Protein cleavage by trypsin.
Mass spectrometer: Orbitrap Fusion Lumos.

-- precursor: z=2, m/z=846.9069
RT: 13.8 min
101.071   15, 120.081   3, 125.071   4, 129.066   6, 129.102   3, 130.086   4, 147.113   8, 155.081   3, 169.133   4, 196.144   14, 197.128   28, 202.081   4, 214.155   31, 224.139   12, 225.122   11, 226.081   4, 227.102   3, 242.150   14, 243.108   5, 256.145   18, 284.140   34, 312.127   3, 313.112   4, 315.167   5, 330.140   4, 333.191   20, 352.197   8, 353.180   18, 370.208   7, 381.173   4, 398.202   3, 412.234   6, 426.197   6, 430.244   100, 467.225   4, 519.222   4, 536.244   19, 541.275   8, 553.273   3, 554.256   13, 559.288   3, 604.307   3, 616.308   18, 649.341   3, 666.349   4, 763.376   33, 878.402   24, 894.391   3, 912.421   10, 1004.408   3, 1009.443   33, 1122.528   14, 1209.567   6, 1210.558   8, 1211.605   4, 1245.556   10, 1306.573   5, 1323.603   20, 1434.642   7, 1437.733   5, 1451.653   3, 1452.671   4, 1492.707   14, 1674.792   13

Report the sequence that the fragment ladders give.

A precursor at m/z 846.9069 with charge 2+ means a neutral mass of 1691.799 Da.

y ladder from the C-terminus, baseline water + proton = 19.018:
y1 147.113: +128.095 = K
y2 333.191: +186.078 = W
y3 430.244: +97.053 = P
y4 559.288: +129.044 = E
y5 616.308: +57.020 = G
y6 763.376: +147.068 = F
y7 878.402: +115.026 = D
y8 1009.443: +131.041 = M
y9 1122.528: +113.085 = L/I
y10 1209.567: +87.039 = S
y11 1323.603: +114.036 = N
y12 1451.653: +128.050 = Q
Final y -> MH+: 241.15 = a gap that may be L/I + Q (this step gives no order)

Here is the b series, read from the N-terminus and starting from a proton (1.007):
b2 242.150: +241.143 = a gap that may be L/I + Q (this step gives no order)
b3 370.208: +128.058 = Q

Combined: [gap 241.143]QNSLMDFGEPWK. These steps give only the mass of each gap. Leu and Ile weigh the same, so both are written L.

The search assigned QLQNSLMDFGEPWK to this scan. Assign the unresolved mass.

241.143 = QL (calculated 241.143)
Peptide mass: 1691.798 Da (calculated).

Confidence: very strong, 99%
Labelled peaks: 147.113 y(1), 333.191 y(2), 430.244 y(3), 559.288 y(4), 616.308 y(5), 763.376 y(6), 878.402 y(7), 1009.443 y(8), 1122.528 y(9), 1209.567 y(10), 1323.603 y(11), 1451.653 y(12), 242.150 b(2), 370.208 b(3), 129.102 y(1)-H2O, 130.086 y(1)-NH3, 412.234 y(3)-H2O, 541.275 y(4)-H2O, 1306.573 y(11)-NH3, 1434.642 y(12)-NH3, 224.139 b(2)-H2O, 225.122 b(2)-NH3, 352.197 b(3)-H2O, 353.180 b(3)-NH3, 467.225 b(4)-NH3, 553.273 b(5)-H2O, 554.256 b(5)-NH3, 666.349 b(6)-H2O, 912.421 b(8)-H2O, 1245.556 b(11)-H2O, 101.071 a(1), 214.155 a(2), 202.081 int NS, 227.102 int EP, 243.108 int QN, 256.145 int PW-CO, 284.140 int PW, 312.127 int QNS-H2O, 315.167 int NSL, 330.140 int QNS, 120.081 F immonium